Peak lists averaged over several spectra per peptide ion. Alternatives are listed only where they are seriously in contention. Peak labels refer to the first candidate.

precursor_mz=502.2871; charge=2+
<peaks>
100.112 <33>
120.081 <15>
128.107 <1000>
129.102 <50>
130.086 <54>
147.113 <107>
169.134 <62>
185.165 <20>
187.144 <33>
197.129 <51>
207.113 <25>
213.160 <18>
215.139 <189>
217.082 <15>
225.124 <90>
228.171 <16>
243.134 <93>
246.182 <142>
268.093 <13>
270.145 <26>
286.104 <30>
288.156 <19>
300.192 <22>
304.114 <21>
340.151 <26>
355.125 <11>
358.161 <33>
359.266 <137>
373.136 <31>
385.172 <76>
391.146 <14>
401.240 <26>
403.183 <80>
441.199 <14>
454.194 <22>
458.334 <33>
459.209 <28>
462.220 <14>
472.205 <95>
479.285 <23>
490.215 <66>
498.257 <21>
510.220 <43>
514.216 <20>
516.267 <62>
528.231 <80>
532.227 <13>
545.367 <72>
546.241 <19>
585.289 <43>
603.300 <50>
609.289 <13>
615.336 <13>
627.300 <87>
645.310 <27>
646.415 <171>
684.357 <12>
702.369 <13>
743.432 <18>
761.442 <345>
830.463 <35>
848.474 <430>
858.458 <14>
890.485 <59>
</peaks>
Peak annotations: 147.113 y(1) +K, 246.182 y(2) +V, 359.266 y(3) +I, 458.334 y(4) +V, 545.367 y(5) +S, 646.415 y(6) +T, 761.442 y(7) +D, 848.474 y(8) +S, 243.134 b(2) +(ac)-IS, 358.161 b(3) +D, 459.209 b(4) +T, 546.241 b(5) +S, 645.310 b(6) +V, 129.102 y(1)-H2O, 130.086 y(1)-NH3, 228.171 y(2)-H2O, 743.432 y(7)-H2O, 830.463 y(8)-H2O, 225.124 b(2)-H2O, 340.151 b(3)-H2O, 441.199 b(4)-H2O, 528.231 b(5)-H2O, 627.300 b(6)-H2O, 128.107 a(1), 215.139 a(2), 185.165 int(VI-CO), 213.160 int(VI), 217.082 int(DT), 270.145 int(TSV-H2O), 286.104 int(SDT-H2O), 288.156 int(TSV), 300.192 int(SVI), 304.114 int(SDT), 391.146 int(SDTS), 401.240 int(TSVI), 403.183 int(DTSV)
Top candidate: (ac)-ISDTSVIVK
Reliability: near certain, 99%
Modifications: acetylation on the N-terminus; Monoisotopic mass: 1002.5597 Da; Matched intensity: 79%; From protein: Keratin, type II cuticular Hb5 (KRT85, P78386); Organism: Homo sapiens

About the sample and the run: The sample was prepared from Homo sapiens. The data were collected using HCD fragmentation.